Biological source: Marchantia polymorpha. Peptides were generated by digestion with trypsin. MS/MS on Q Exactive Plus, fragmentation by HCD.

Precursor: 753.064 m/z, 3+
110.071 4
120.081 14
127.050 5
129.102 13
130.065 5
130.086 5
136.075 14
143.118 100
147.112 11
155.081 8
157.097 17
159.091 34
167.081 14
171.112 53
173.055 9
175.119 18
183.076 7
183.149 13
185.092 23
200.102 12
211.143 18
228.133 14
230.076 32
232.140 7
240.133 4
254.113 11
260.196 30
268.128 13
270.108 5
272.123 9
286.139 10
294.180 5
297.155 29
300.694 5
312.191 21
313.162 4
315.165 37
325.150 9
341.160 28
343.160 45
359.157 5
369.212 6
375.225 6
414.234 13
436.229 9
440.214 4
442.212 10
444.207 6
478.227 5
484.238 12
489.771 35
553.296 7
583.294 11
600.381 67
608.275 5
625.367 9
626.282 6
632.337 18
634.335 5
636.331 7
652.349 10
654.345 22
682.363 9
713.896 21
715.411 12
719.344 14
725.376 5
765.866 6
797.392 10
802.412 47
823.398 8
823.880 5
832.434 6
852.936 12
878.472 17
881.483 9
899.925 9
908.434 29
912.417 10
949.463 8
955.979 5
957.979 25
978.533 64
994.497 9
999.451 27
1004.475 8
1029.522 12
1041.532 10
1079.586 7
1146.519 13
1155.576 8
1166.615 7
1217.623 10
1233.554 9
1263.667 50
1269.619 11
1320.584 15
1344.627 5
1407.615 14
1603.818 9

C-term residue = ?
K, that is, lysine.

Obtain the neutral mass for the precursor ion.
Neutral mass: 2256.170 Da; formula: (m/z − 1.00728) × 3.

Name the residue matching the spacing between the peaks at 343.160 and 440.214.
Measured gap 97.054 versus residue mass 97.053: a match to proline (P).

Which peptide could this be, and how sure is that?
* GIGDPLTPGWPSTPGAQHLDLK (90%)

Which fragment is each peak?
143.118 a2, 978.533 y9, 171.112 b2, 1263.667 y12, 802.412 y15²⁺, 343.160 b4, 315.165 a4, 489.771 y9²⁺, 159.091 immonium W, 260.196 y2, 341.160 PGW internal, 185.092 PS internal, 654.345 b7, 312.191 PLT internal, 632.337 y12²⁺, 211.143 PL internal, 157.097 PS-CO internal, 228.133 b3, 167.081 PS-H2O internal, 129.102 y1-H2O, 183.149 PL-CO internal, 200.102 AQ internal, 852.936 y16²⁺, 147.112 y1, 286.139 IGD internal, 881.483 y8, 994.497 b10, 1603.818 y15, 325.150 b4-H2O, 625.367 y5, 173.055 GD internal, 155.081 PG internal, 1079.586 y10, 553.296 b6, 636.331 b7-H2O, 1166.615 y11, 375.225 y3, 369.212 LTPG internal, 294.180 PLT-H2O internal, 725.376 y13²⁺, 130.086 y1-NH3, 270.108 GDP internal, 110.071 immonium H, 440.214 b5

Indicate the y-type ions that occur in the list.
y1, y2, y3, y5, y8, y9, y10, y11, y12, y13, y15 and y16.

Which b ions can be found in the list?
b2, b3, b4, b5, b6, b7 and b10.

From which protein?
Peptidase M28 domain-containing protein (AXG93_1617s1330, A0A176W6Q3), residues 294 to 315.